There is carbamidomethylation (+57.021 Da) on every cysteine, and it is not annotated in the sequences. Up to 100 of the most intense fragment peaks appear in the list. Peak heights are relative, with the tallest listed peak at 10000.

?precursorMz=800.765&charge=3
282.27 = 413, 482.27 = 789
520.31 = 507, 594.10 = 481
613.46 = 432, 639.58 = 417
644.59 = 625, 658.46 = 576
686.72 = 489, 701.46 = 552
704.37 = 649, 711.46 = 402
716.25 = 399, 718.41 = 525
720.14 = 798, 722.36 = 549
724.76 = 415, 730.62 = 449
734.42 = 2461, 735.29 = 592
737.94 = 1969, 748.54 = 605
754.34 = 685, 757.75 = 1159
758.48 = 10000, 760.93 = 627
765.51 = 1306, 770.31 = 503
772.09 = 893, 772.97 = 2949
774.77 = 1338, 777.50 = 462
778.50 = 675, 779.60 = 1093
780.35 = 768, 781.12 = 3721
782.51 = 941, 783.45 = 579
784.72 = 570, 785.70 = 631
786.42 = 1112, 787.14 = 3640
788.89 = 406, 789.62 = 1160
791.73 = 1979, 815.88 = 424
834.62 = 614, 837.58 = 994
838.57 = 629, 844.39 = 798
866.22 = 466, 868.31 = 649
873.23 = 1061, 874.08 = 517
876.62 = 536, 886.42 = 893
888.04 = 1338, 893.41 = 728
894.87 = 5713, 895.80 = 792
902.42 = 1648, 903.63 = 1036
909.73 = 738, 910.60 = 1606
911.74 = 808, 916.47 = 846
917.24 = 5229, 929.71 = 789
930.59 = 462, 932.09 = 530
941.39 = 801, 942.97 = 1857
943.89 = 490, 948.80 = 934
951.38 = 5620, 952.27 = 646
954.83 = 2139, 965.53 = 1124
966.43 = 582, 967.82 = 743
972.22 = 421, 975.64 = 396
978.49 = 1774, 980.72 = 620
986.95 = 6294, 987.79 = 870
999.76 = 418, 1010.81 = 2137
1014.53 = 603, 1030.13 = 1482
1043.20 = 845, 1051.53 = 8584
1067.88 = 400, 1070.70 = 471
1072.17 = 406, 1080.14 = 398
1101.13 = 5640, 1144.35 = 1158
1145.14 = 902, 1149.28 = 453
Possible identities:
* LSVEALNSLTGEFK(carb)GKYYPLK [tentative]
* LSVEALNSLTGEFKGK(carb)YYPLK [doubtful]
Taxon: Mus musculus | Precursor neutral mass: 2399.273 Da
Annotation (first sequence):
b5-18 482.27
b6 613.46
y19(3+) 734.42
b15-18(2+) or a8 786.42
y14(2+) 837.58
y15(2+) 894.87
b17(2+) 941.39
y16(2+) 951.38
y17(2+) 986.95
y18(2+) 1051.53
y20(2+) 1144.35

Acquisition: Sample species: Mus musculus. Sample conditions: strain: C57BL/6J; material: soleus muscle; treatment: hypergravity. Digestion was done with trypsin. MS used: LTQ Orbitrap Elite. Fragments were measured at unit resolution, so match them within 0.5 m/z.